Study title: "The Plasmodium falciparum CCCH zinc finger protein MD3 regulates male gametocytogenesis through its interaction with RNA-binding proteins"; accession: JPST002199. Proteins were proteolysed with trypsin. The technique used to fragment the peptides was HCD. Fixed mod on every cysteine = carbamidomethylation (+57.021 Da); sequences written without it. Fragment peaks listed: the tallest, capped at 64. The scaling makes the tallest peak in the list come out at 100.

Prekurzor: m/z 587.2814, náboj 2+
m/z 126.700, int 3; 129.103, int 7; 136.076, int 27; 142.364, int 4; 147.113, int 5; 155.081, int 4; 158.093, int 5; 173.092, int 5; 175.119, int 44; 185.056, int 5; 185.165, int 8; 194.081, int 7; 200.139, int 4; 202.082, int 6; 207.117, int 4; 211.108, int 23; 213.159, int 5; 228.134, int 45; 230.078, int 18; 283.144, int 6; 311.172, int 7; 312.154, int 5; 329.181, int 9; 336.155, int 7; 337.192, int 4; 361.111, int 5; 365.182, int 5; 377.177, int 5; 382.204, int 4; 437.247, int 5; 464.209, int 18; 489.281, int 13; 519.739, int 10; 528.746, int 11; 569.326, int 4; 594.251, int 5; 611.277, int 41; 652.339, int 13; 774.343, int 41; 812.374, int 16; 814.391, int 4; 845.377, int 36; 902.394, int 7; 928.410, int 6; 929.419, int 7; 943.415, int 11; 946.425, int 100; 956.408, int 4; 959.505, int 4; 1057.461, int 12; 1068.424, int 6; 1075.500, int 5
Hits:
* VQTAYFSSDR 99%
Precursor mass error: +1.7 ppm
Share of listed intensity explained: 69%
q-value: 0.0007
Stretches of unproven order: V1-Q2, S8-D9
Assigned peaks:
m/z 126.700, int 3 = ?; 129.103, int 7 = ?; 136.076, int 27 = imm. Y; 142.364, int 4 = ?; 147.113, int 5 = ?; 155.081, int 4 = int TA-H2O; 158.093, int 5 = y1-NH3; 173.092, int 5 = int TA; 175.119, int 44 = y1; 185.056, int 5 = ?; 185.165, int 8 = ?; 194.081, int 7 = ?; 200.139, int 4 = a2; 202.082, int 6 = ?; 207.117, int 4 = ?; 211.108, int 23 = b2-NH3; 213.159, int 5 = ?; 228.134, int 45 = b2; 230.078, int 18 = ?; 283.144, int 6 = ?; 311.172, int 7 = b3-H2O; 312.154, int 5 = b3-NH3; 329.181, int 9 = b3; 336.155, int 7 = int TAY; 337.192, int 4 = ?; 361.111, int 5 = ?; 365.182, int 5 = ?; 377.177, int 5 = y3; 382.204, int 4 = b4-H2O; 437.247, int 5 = ?; 464.209, int 18 = y4; 489.281, int 13 = ?; 519.739, int 10 = ?; 528.746, int 11 = ?; 569.326, int 4 = ?; 594.251, int 5 = y5-NH3; 611.277, int 41 = y5; 652.339, int 13 = ?; 774.343, int 41 = y6; 812.374, int 16 = ?; 814.391, int 4 = ?; 845.377, int 36 = y7; 902.394, int 7 = ?; 928.410, int 6 = y8-H2O; 929.419, int 7 = y8-H2O 13C; 943.415, int 11 = ?; 946.425, int 100 = y8; 956.408, int 4 = ?; 959.505, int 4 = ?; 1057.461, int 12 = y9-NH3; 1068.424, int 6 = ?; 1075.500, int 5 = ?